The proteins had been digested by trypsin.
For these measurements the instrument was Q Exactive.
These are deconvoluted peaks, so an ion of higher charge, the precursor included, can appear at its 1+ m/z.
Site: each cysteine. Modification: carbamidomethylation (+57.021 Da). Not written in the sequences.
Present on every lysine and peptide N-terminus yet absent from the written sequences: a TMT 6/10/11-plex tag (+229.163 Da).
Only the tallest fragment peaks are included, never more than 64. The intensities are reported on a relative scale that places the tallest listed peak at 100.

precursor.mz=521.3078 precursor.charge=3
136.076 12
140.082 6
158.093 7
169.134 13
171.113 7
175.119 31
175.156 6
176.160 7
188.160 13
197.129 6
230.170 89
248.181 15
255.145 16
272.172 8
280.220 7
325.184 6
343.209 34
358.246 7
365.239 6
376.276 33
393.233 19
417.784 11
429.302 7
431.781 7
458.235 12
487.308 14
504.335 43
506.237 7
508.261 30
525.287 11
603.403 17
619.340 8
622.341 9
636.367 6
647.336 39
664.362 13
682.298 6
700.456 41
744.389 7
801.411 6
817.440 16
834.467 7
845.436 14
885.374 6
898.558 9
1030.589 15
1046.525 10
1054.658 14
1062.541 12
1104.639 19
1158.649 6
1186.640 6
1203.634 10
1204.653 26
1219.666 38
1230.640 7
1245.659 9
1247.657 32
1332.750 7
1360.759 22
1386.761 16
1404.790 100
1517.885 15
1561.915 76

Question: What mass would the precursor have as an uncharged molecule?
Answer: Result 1560.902 Da; calc: (m/z − 1.00728) × 3.

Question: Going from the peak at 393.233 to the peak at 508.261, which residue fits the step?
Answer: For a gap of 115.028, the match is aspartate (D), with residue mass 115.027.

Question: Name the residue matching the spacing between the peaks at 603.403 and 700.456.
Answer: The residue mass of proline (P) is 97.053, which matches the gap of 97.053.

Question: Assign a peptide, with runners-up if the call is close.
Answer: YDRPTPVQK (prob. 99%)

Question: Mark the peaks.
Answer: y1+ at 376.28, y2+ at 504.34, y3+ at 603.40, y4+ at 700.46, y6+ at 898.56, y7+ at 1054.66, b1+ at 393.23, b2+ at 508.26, b3+ at 664.36, b8+ at 1186.64, y2-NH3+ at 487.31, b3-NH3+ at 647.34, b4-NH3+ at 744.39, b5-NH3+ at 845.44, a1+ at 365.24, a3+ at 636.37, a8+ at 1158.65, prec+ at 1561.92, Y immonium at 136.08, tag ion at 230.17